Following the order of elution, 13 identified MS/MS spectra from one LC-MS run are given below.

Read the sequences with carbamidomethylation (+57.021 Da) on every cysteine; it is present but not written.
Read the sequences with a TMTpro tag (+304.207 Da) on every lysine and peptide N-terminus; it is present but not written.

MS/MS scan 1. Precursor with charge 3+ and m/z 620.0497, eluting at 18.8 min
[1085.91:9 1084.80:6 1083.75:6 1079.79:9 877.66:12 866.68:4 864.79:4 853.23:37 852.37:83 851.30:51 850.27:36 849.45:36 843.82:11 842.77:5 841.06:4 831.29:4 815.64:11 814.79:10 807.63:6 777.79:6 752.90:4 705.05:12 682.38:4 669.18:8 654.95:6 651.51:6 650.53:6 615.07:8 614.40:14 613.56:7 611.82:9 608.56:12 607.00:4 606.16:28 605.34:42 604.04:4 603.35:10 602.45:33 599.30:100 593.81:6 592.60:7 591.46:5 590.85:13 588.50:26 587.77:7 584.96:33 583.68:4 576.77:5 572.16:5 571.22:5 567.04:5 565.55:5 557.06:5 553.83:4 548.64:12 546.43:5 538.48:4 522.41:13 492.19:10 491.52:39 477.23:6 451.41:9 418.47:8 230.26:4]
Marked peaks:
mz,ion
451.41,y1+
522.41,y2+
650.53,y3+
877.66,y5+
866.68,b2+
491.52,b3++
548.64,b4++
605.34,b5++
669.18,b6++
614.40,parent-H2O+++
Candidate: KEDNIQAK
How sure: 95%
Competing matches: none in contention
Neutral mass: 1857.127 Da

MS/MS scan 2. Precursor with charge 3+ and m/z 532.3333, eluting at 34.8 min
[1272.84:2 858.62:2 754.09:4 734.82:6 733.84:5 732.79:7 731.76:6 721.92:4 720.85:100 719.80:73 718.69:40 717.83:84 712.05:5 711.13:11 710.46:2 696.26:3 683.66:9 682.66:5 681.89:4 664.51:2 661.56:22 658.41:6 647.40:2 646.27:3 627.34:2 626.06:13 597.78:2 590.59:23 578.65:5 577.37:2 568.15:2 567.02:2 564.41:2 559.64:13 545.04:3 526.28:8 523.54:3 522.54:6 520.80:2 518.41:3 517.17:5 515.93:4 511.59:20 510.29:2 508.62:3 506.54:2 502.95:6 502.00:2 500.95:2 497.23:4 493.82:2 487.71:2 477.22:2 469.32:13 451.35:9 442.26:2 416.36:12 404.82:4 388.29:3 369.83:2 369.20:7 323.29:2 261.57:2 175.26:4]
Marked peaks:
mz,ion
175.26,y1+
416.36,y4+
658.41,y6+
404.82,b2++
469.32,b3++
590.59,b5++
626.06,b6++
661.56,b7++
711.13,b8++
Candidate: KAELEAAVR
How sure: 99%
Competing matches: none in contention
Neutral mass: 1593.978 Da

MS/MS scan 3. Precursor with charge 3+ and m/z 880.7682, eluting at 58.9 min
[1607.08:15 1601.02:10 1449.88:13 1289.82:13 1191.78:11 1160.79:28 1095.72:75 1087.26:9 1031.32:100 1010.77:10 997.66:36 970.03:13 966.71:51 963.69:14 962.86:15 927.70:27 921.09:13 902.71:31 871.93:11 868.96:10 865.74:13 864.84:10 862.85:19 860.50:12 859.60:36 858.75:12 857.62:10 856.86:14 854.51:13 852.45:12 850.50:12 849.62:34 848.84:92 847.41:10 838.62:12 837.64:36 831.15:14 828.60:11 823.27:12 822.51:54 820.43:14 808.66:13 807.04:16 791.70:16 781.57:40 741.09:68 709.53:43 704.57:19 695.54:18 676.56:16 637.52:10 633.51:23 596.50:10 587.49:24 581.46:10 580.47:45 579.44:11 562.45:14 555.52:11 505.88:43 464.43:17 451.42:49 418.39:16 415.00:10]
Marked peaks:
mz,ion
451.42,y1+
580.47,y2+
709.53,y3+
837.64,y4+
997.66,y5+
1160.79,y6+
1289.82,y7+
1449.88,y8+
807.04,y9++
418.39,b1+
555.52,b2+
828.60,b4+
415.00,b4++
927.70,b5+
464.43,b5++
1191.78,b7+
596.50,b7++
676.56,b8++
741.09,b9++
822.51,b10++
902.71,b11++
966.71,b12++
1031.32,b13++
1095.72,b14++
562.45,y2-H2O+
1010.77,b6-H2O+
587.49,b7-H2O++
581.46,y2+ 13C
838.62,y4+ 13C
Candidate: LHCIVTYCEYCQEEK
How sure: 99%
Competing matches: none in contention
Neutral mass: 2639.283 Da

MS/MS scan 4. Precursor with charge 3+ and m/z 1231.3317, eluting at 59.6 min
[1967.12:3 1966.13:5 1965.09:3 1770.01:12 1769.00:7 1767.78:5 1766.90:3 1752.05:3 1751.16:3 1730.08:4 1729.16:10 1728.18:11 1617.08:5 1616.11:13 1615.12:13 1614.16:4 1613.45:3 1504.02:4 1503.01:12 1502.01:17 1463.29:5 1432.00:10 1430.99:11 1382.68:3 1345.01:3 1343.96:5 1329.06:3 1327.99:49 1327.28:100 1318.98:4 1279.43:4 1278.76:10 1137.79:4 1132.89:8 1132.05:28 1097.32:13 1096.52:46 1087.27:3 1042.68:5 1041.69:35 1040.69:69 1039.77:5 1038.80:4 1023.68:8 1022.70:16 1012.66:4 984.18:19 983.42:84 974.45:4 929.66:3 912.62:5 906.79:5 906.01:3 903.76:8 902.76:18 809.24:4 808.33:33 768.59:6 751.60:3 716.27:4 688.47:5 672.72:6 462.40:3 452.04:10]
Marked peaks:
mz,ion
902.76,y5+
452.04,y5++
1343.96,y9+
672.72,y9++
1615.12,y12+
808.33,y12++
983.42,y16++
1096.52,y18++
768.59,b5+
912.62,b7+
1040.69,b8+
1137.79,b9+
1502.01,b13+
1728.18,b15+
1039.77,b19++
1038.80,y17-H2O++
1087.27,y18-H2O++
1022.70,b8-H2O+
1132.05,y19++ or b21++
1430.99,y10+ or b12+
903.76,y5+ 13C
1041.69,b8+ 13C
1345.01,y9+ 13C
1503.01,b13+ 13C
1616.11,y12+ 13C
1729.16,b15+ 13C
Candidate: YGGSVGSQPPPVAPEPGPVPSSPSQEPPTKR
How sure: 90%
Competing matches: none in contention
Neutral mass: 3690.973 Da

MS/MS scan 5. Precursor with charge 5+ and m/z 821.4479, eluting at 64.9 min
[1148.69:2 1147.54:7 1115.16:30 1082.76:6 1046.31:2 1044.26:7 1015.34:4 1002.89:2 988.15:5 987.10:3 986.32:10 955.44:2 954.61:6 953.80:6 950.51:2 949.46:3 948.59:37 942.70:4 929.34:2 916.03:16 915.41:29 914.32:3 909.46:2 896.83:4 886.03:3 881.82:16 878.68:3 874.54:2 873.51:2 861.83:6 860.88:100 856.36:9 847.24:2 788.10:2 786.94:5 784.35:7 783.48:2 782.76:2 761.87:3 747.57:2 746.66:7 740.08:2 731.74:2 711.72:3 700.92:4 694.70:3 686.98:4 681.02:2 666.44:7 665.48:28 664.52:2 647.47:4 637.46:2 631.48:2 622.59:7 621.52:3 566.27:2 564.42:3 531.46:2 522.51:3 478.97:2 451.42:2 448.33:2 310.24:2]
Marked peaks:
mz,ion
451.42,y1+
522.51,y2+
881.82,y17+++
915.41,y18+++
948.59,y19+++
986.32,y20+++
564.42,b3+
665.48,b4+
666.44,b4+ 13C
Candidate: TTGTPPDSSLVTYELHSRPEQDKFSQAAK
How sure: 99%
Competing matches: none in contention
Neutral mass: 4102.203 Da

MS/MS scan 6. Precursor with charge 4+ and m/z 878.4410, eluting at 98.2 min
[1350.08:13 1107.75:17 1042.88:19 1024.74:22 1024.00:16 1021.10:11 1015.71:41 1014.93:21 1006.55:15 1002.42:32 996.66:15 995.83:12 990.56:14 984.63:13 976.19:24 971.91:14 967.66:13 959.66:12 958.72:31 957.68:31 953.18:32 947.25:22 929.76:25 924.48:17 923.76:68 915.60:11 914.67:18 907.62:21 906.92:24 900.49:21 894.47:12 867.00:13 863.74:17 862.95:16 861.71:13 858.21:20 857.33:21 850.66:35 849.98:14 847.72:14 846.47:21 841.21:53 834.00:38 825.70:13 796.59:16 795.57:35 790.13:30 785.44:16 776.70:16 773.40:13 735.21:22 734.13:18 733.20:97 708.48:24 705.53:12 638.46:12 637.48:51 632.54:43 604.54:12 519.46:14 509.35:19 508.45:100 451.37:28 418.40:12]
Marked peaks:
mz,ion
451.37,y1+
508.45,y2+
637.48,y3+
708.48,y4+
795.57,y5+
733.20,y12++
790.13,y13++
906.92,y15++
971.91,y16++
418.40,b1+
604.54,b2+
705.53,b3+
923.76,b13++
1024.00,b15++
914.67,b13-H2O++
509.35,y2+ 13C
638.46,y3+ 13C
796.59,y5+ 13C
Candidate: LWTSASDQQM(+15.99)TEFSNPSPSTSISAEGK
How sure: 99%
Competing matches: none in contention
Neutral mass: 3509.735 Da

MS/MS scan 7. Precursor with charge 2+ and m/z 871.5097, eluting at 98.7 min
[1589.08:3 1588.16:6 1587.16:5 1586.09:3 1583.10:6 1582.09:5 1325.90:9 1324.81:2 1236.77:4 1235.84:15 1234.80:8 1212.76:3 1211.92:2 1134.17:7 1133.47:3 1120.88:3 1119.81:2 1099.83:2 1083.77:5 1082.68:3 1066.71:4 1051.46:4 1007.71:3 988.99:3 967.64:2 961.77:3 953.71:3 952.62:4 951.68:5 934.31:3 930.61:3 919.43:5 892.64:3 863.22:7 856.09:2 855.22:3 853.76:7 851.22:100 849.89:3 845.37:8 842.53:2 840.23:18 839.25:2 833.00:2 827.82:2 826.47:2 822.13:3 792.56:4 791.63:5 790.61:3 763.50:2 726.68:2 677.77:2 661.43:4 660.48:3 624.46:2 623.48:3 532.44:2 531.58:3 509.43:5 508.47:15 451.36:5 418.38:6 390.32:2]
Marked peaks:
mz,ion
451.36,y1+
508.47,y2+
623.48,y3+
951.68,y6+
1082.68,y7+
1324.81,y9+
418.38,b1+
531.58,b2+
660.48,b3+
791.63,b4+
892.64,b5+
1119.81,b7+
1234.80,b8+
390.32,a1+
763.50,a4+
509.43,y2+ 13C
Candidate: ILEMTNIDGK
How sure: 99%
Competing matches: none in contention
Neutral mass: 1741.005 Da

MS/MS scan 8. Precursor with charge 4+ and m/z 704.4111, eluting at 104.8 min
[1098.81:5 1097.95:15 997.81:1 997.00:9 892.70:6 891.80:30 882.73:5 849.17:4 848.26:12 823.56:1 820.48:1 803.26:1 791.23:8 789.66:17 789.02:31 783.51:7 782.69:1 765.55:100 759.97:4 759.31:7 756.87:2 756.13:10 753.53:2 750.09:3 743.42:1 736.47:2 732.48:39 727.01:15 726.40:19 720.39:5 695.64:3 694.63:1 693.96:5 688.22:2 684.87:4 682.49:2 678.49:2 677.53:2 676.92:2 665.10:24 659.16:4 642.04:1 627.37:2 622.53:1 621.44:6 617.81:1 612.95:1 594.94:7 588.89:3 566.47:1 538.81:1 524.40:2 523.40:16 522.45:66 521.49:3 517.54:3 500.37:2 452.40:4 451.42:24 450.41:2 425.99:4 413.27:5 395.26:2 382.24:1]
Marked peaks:
mz,ion
451.42,y1+
522.45,y2+
621.44,y3+
736.47,y4+
517.54,y7++
425.99,b2++
726.40,b7++
791.23,b8++
848.26,b9++
891.80,b10++
997.00,b12++
1097.95,b14++
452.40,y1+ 13C
523.40,y2+ 13C
622.53,y3+ 13C
Candidate: KIPEFEVENSPLSDVAK
How sure: 99%
Competing matches: none in contention
Neutral mass: 2813.615 Da

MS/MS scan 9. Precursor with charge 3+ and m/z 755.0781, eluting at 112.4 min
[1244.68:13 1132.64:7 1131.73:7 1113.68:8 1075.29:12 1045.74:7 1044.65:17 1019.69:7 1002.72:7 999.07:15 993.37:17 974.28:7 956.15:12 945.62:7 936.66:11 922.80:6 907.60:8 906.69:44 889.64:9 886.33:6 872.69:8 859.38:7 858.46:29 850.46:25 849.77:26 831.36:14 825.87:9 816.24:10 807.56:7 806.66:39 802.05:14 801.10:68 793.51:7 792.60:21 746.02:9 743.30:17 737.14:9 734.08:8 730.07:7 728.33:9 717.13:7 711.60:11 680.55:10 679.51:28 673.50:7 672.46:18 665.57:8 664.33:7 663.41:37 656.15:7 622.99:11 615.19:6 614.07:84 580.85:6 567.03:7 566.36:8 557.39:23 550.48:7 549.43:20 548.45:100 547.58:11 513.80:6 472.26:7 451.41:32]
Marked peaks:
mz,ion
451.41,y1+
548.45,y2+
663.41,y3+
792.60,y4+
906.69,y5+
1019.69,y6+
1132.64,y7+
567.03,y7++
945.62,b5+
1044.65,b6+
1131.73,b7+
566.36,b7++
1244.68,b8+
622.99,b8++
679.51,b9++
801.10,b11++
1002.72,y6-NH3+
557.39,b7-H2O++
614.07,b8-H2O++
858.46,b4+ or b12++
549.43,y2+ 13C
664.33,y3+ 13C
793.51,y4+ 13C
907.60,y5+ 13C
1045.74,b6+ 13C
Candidate: YNEFSVSLLNEDPK
How sure: 99%
Competing matches: none in contention
Neutral mass: 2262.212 Da

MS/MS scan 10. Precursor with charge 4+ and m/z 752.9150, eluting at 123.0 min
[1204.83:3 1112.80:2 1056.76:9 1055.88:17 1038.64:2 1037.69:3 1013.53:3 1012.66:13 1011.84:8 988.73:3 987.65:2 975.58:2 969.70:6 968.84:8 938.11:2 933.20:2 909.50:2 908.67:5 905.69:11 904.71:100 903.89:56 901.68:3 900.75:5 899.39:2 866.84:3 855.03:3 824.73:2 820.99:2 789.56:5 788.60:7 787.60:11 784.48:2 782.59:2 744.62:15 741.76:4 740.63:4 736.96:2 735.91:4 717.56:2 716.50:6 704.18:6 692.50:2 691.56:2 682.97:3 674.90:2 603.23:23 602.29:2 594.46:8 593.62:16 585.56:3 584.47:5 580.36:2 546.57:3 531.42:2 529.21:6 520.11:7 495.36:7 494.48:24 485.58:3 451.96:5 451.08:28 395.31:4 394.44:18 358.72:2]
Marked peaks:
mz,ion
855.03,y12++
903.89,y13++
531.42,b2+
716.50,b4+
787.60,b5+
394.44,b5++
900.75,b6+
451.08,b6++
987.65,b7+
494.48,b7++
904.71,y5-H2O+
584.47,b3-H2O+
717.56,b4+ 13C
788.60,b5+ 13C
901.68,b6+ 13C
905.69,y5-H2O+ 13C
Candidate: IIANALSSEPACLAEIEEDKAR
How sure: 90%
Competing matches: none in contention
Neutral mass: 3007.631 Da

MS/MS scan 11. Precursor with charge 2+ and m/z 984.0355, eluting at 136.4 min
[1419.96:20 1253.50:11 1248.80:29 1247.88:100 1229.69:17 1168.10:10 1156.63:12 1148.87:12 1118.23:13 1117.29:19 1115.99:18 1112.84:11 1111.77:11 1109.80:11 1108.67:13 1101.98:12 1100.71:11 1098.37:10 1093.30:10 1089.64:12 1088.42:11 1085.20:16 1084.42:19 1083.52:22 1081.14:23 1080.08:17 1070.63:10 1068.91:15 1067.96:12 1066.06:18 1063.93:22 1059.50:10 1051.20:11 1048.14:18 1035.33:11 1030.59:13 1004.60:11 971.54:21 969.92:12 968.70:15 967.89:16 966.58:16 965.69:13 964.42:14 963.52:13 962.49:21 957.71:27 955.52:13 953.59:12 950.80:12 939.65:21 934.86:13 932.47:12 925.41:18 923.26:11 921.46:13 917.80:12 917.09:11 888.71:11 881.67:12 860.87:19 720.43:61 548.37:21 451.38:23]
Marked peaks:
mz,ion
1247.88,y11+
1419.96,y13+
548.37,b2+
720.43,b4+
888.71,b6+
1148.87,b8+
1248.80,y11+ 13C
Candidate: QDGDPAFLYLLSAPR
How sure: 90%
Competing matches: none in contention
Neutral mass: 1966.056 Da

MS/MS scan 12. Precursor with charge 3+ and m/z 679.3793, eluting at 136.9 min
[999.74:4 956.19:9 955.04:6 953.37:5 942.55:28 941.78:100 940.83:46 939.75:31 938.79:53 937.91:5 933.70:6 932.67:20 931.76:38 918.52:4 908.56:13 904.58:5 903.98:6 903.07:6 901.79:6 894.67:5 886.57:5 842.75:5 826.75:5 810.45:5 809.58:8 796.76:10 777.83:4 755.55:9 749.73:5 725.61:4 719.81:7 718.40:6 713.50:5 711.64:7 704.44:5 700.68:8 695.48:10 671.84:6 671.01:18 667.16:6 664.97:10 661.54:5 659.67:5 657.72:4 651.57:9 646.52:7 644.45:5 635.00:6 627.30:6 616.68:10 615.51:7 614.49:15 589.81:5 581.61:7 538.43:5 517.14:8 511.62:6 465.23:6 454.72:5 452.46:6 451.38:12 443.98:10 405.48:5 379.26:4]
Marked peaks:
mz,ion
644.45,y5+
886.57,y7+
443.98,y7++
614.49,y10++
695.48,b4+
908.56,b6+
931.76,b14++
538.43,a3+
809.58,b5+ or y13++
Candidate: GGFENVLEEIAELRR
How sure: 90%
Competing matches: none in contention
Neutral mass: 2035.116 Da

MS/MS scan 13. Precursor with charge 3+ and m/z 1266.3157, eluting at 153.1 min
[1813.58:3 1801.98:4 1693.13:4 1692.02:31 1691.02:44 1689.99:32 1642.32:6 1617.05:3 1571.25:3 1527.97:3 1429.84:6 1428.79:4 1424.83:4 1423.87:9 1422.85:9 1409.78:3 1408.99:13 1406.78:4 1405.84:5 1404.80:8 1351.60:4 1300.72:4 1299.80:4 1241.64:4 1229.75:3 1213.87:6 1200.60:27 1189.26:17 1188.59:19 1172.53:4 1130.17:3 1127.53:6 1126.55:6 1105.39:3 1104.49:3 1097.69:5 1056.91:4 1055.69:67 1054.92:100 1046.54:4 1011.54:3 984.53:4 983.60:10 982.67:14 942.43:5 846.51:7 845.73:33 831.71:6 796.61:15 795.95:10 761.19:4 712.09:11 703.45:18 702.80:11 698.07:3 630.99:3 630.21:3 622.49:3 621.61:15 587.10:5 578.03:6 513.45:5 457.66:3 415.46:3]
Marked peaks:
mz,ion
982.67,y9+
1097.69,y10+
1299.80,y12+
1428.79,y13+
1527.97,y14+
1054.92,y19++
1104.49,y20++
1188.59,y22++
415.46,b4++
1172.53,b7+
587.10,b7++
1422.85,b9+
712.09,b9++
795.95,b11++
1689.99,b12+
845.73,b12++
621.61,b8-H2O++
1404.80,b9-H2O+
983.60,y9+ 13C
1423.87,b9+ 13C
Candidate: IHCNITESYPAVPPIWSVESDDPNLAAVLER
How sure: 90%
Competing matches: none in contention
Neutral mass: 3795.925 Da

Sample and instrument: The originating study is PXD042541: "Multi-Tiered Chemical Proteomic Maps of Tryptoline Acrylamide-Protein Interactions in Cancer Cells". The sample material stems from Homo sapiens. The study maps protein targets of stereochemically defined, alkyne-tagged tryptoline acrylamide electrophiles (stereoprobes) in human cancer cells. It combines protein-directed and cysteine-directed activity-based protein profiling of compound-treated cells. Each run appears to combine several compound treatments in one multiplexed sample. Sample details: strain: Ramos; material: cells. The digestion used trypsin. The technique used to fragment the peptides was CID. MS2 resolution: low (0.5 m/z tolerance).